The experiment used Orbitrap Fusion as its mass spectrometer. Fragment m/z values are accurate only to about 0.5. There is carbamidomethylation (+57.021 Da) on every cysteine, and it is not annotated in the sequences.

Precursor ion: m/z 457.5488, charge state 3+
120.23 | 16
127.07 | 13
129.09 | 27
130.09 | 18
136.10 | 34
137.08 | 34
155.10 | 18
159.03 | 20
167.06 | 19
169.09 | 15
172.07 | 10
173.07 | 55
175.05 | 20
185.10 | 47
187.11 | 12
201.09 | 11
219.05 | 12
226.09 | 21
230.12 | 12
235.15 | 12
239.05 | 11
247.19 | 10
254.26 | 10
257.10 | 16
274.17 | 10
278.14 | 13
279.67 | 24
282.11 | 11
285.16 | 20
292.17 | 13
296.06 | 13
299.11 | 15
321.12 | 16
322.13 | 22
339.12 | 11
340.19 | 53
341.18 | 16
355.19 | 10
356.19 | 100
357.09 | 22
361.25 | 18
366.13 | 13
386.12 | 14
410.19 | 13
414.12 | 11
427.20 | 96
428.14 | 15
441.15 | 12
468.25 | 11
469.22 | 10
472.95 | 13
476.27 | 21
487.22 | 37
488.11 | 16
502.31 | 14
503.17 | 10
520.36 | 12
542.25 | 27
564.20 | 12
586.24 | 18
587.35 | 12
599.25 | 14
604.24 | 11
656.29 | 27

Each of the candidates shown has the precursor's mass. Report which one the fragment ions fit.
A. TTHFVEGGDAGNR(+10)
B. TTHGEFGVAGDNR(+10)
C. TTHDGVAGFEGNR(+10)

A, peptide TTHFVEGGDAGNR(+10). Matched b and y ions per candidate: 11 for A, 8 for B and 6 for C.

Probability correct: 0.99
Labelled peaks: 167.06 y(1)-H2O, 175.05 a(2), 185.10 y(1), 282.11 y(2)-NH3, 299.11 y(2), 322.13 b(3)-H2O, 339.12 y(3)-NH3, 340.19 b(3), 356.19 y(3), 357.09 y(3) isotope, 410.19 y(4)-NH3, 427.20 y(4), 428.14 y(4) isotope, 472.95 b(9)^2+, 487.22 b(4), 488.11 b(4) isotope, 542.25 y(5), 586.24 b(5), 599.25 y(6), 656.29 y(7)